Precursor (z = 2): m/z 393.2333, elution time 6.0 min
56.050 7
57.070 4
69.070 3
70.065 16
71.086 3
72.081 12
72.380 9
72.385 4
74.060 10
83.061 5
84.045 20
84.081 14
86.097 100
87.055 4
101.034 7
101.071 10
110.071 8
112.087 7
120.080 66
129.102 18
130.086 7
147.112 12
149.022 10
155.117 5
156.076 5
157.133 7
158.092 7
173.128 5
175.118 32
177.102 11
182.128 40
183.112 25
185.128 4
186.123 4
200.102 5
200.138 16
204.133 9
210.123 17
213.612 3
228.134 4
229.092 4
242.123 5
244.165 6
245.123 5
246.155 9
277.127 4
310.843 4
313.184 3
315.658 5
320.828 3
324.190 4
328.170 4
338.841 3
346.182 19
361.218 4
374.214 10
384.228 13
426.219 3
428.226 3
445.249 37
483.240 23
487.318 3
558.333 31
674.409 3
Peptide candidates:
  QVIAQAR (99%)
Elemental formula: C33H60N12O10 | Precursor error: -4.4 ppm | Intensity explained: 46% | Cleavages seen: 5 of 6 | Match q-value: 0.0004 | From protein: Phosphoheptose isomerase (gmhA, A0A088ND31) | Residues: 129-135
Assignments:
56.050 7 ?
57.070 4 ?
69.070 3 ?
70.065 16 ?
71.086 3 ?
72.081 12 immonium V
72.380 9 ?
72.385 4 ?
74.060 10 ?
83.061 5 ?
84.045 20 immonium Q-NH3
84.081 14 ?
86.097 100 immonium L/I
87.055 4 ?
101.034 7 ?
101.071 10 a1+
110.071 8 ?
112.087 7 immonium R-NH3
120.080 66 ?
129.102 18 ?
130.086 7 ?
147.112 12 ?
149.022 10 ?
155.117 5 ?
156.076 5 ?
157.133 7 internal-IA-CO
158.092 7 y1-NH3+
173.128 5 ?
175.118 32 y1+
177.102 11 ?
182.128 40 ?
183.112 25 ?
185.128 4 internal-IA
186.123 4 ?
200.102 5 internal-AQ
200.138 16 a2+
204.133 9 ?
210.123 17 b2-H2O+
213.612 3 ?
228.134 4 b2+
229.092 4 ?
242.123 5 ?
244.165 6 ?
245.123 5 ?
246.155 9 y2+
277.127 4 ?
310.843 4 ?
313.184 3 internal-IAQ
315.658 5 ?
320.828 3 ?
324.190 4 b3-NH3+
328.170 4 ?
338.841 3 ?
346.182 19 ?
361.218 4 ?
374.214 10 y3+
384.228 13 precursor-H2O++
426.219 3 ?
428.226 3 y4-NH3+
445.249 37 y4+
483.240 23 ?
487.318 3 ?
558.333 31 y5+
674.409 3 ?

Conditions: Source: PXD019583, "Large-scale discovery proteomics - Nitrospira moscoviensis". The sample comes from Nitrospira moscoviensis. The peptides come from proteins digested with trypsin. For these measurements the instrument was Q Exactive.